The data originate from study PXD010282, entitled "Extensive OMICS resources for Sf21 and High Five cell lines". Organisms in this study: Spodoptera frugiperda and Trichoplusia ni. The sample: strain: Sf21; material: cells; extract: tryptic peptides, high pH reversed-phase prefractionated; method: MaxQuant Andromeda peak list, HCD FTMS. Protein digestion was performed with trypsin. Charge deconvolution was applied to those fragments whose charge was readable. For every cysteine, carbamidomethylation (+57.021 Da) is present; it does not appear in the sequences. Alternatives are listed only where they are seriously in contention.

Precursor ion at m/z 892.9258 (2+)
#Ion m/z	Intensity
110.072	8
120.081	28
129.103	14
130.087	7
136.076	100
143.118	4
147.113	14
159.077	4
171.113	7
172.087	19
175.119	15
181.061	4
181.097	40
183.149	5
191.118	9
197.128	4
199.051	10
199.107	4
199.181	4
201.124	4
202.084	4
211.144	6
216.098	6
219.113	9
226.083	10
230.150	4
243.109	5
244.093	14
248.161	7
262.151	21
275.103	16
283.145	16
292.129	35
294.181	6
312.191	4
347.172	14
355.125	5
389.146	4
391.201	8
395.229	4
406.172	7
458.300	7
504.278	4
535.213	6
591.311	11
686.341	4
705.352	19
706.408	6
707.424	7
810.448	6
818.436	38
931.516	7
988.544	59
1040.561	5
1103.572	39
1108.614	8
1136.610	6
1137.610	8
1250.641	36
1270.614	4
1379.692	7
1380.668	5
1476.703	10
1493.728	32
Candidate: YQNEFDGIINSIESR
Confidence in the match: 99%
Competing matches: none in contention
Modified residues: none; Molecular formula: C77H117N21O28; Monoisotopic mass: 1783.8377 Da; Precursor mass error: -0.4 ppm; Intensity explained: 65%; Order taken from the database: Y1-Q2, I12-E13
Assigned peaks:
120.081,imm F
136.076,imm Y
143.118,internal-GI-CO
171.113,internal-GI
175.119,y1
201.124,internal-SI
202.084,internal-NS
216.098,internal-NE-CO
226.083,internal-NE-H2O
243.109,internal-QN
244.093,internal-NE
262.151,y2
275.103,b2-NH3
292.129,b2
389.146,b3-NH3
406.172,b3
504.278,y4
535.213,b4
591.311,y5
705.352,y6
818.436,y7
931.516,y8
988.544,y9
1103.572,y10
1250.641,y11
1379.692,y12
1476.703,y13-NH3
1493.728,y13